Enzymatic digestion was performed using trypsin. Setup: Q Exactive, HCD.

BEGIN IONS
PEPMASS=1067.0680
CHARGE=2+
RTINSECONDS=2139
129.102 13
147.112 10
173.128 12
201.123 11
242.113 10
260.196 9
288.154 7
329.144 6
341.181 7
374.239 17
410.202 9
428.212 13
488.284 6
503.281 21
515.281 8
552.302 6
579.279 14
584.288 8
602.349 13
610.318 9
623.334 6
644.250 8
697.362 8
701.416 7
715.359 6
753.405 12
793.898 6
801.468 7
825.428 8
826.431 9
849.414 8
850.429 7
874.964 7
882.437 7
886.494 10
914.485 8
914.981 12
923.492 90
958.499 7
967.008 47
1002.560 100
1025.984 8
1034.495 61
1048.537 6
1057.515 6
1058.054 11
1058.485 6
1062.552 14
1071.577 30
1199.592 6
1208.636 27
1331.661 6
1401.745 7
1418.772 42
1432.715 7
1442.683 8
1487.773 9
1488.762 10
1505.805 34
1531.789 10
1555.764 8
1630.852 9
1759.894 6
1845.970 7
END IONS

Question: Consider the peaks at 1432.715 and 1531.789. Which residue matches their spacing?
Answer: gap=99.074; residue=valine (V); residue mass=99.068

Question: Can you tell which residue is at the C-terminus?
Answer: Lysine, K.

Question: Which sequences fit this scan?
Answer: TVSPGSVSPIHGQGQVVENLK - secure

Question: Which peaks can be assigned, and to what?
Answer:
mz,ion
923.492,y18++
967.008,y19++
1418.772,y13
1505.805,y14
1071.577,y10
1208.636,y11
503.281,y4
374.239,y3
1062.552,b11
602.349,y5
428.212,internal-PGSVS
129.102,y1-H2O
173.128,a2
753.405,y14++
914.981,y18-NH3++
201.123,b2
1058.054,precursor-H2O++
886.494,y8
242.113,internal-SPG
1531.789,b16
147.112,y1
610.318,b7-H2O
1630.852,b17
260.196,y2
914.485,y18-H2O++
958.499,y19-NH3++
288.154,b3
874.964,y17++
1845.970,y18
1401.745,y13-NH3
341.181,internal-VSPG
701.416,y6
1432.715,b15
329.144,internal-SPGS
1759.894,b18
715.359,b8

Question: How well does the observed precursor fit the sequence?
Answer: Theoretical m/z = 1067.0686, thus error = -0.5 ppm.

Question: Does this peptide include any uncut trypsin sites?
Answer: No missed cleavages.

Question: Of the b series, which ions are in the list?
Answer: b2, b3, b8, b11, b15, b16, b17 and b18.